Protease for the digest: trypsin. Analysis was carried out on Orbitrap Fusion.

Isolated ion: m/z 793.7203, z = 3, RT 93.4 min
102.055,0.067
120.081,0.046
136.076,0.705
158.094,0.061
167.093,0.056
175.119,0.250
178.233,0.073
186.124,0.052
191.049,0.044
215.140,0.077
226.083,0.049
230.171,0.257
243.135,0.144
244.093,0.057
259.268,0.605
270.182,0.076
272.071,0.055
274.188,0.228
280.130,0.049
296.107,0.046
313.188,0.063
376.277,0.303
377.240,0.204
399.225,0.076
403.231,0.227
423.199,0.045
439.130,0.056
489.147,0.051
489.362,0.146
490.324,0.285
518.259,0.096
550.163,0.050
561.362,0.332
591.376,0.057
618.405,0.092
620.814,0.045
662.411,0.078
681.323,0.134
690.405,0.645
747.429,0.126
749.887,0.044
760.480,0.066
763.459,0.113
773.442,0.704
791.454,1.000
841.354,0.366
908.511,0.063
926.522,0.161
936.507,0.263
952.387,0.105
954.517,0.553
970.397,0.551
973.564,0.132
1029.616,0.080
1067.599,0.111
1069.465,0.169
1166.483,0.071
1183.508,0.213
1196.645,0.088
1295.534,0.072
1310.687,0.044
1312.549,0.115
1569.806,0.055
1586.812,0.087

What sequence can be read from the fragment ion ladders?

Precursor record: m/z 793.7203 | charge 3+ | neutral mass 2378.139 Da.

Beginning at water plus a proton (19.018), read the y ions from the C-terminus:
y1 175.119: +156.101 = R
y2 274.188: +99.069 = V
y3 403.231: +129.043 = E
y4 518.259: +115.028 = tentatively D
y5 681.323: +163.064 = Y
y6 841.354: +160.031 = C(+57.02)
y7 970.397: +129.043 = E
y8 1069.465: +99.068 = V
y9 1183.508: +114.043 = N
y10 1312.549: +129.041 = E
What is left from the last y ion to MH+: 1066.60 = unidentified residues

b series read N-terminus first; origin at a proton (1.007):
b1 377.240: +376.233 = F with the terminal +229.16
b2 490.324: +113.084 = L/I
b3 561.362: +71.038 = A
b4 690.405: +129.043 = E
b5 791.454: +101.049 = T
b6 954.517: +163.063 = Y
b7 1067.599: +113.082 = L/I
b8 1196.645: +129.046 = E
b9 1310.687: +114.042 = N

So far the sequence reads [+229.1629]-FLAETYLENVEC[+57.0215]Y[gap 115.028]EVR, with masses in place of the unread parts. Any L could be I.

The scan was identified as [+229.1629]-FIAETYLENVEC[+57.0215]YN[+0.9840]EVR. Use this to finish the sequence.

115.028: N[+0.9840], 115.027 by calculation
Total: 2378.130 Da calculated, 2378.139 Da from the precursor.

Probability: 0.99
Peaks accounted for: 102.055 [immonium E]; 120.081 [immonium F]; 136.076 [immonium Y]; 158.094 [y1-NH3]; 175.119 [y1]; 215.140 [internal LE-CO]; 226.083 [internal EN-H2O]; 230.171 [whole tag]; 243.135 [internal LE]; 244.093 [internal EN]; 274.188 [y2]; 377.240 [b1]; 403.231 [y3]; 439.130 [internal C[+57.0215]YN[+0.9840]]; 490.324 [b2]; 518.259 [y4]; 561.362 [b3]; 662.411 [a4]; 681.323 [y5]; 690.405 [b4]; 763.459 [a5]; 773.442 [b5-H2O]; 791.454 [b5]; 841.354 [y6]; 926.522 [a6]; 936.507 [b6-H2O]; 952.387 [y7-H2O]; 954.517 [b6]; 970.397 [y7]; 1067.599 [b7]; 1069.465 [y8]; 1166.483 [y9-NH3]; 1183.508 [y9]; 1196.645 [b8]; 1295.534 [y10-NH3]; 1310.687 [b9]; 1312.549 [y10]